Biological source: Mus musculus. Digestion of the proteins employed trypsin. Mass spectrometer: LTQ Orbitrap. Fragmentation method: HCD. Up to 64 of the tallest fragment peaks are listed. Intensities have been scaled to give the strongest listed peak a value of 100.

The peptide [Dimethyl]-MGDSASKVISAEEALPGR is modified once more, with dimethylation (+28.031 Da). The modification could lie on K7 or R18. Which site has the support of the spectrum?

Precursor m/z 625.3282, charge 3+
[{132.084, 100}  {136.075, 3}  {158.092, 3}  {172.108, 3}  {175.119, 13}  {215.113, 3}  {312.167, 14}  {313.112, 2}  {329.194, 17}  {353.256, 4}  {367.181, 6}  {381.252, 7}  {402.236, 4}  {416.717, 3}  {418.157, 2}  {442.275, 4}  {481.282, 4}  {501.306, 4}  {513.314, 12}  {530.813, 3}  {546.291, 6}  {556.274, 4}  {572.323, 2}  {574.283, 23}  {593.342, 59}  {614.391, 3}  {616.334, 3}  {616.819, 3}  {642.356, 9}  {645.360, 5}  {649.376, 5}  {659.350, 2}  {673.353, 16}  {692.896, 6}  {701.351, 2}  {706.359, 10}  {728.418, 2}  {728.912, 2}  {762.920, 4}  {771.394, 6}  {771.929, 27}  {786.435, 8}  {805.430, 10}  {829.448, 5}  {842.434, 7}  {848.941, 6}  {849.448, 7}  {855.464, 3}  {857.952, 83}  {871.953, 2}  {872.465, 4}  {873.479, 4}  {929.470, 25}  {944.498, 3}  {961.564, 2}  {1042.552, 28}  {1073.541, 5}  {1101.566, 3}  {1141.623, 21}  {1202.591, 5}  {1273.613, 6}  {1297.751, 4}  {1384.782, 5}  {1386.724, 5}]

When tested against y9 at 929.470, y10 at 1042.552 and y11 at 1141.623, the placement at K7 holds and the placement at R18 does not. Localized to K7: [Dimethyl]-MGDSASK[Dimethyl]VISAEEALPGR.

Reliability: very likely
Peak identities:
132.084  a1
158.092  y1-NH3
175.119  y1
215.113  y2-NH3
312.167  y3-NH3
329.194  y3
367.181  b7^2+
402.236  int(SASK[Dimethyl])
416.717  b8^2+
442.275  y4
513.314  y5
616.819  b12^2+
642.356  y6
649.376  y12^2+
692.896  y13^2+
728.418  y14^2+
762.920  y15-H2O^2+
771.394  y7
771.929  y15^2+
829.448  y16^2+
842.434  y8
848.941  y17-H2O^2+
849.448  y17-NH3^2+
857.952  y17^2+
929.470  y9
1042.552  y10
1141.623  y11
1297.751  y12
1384.782  y13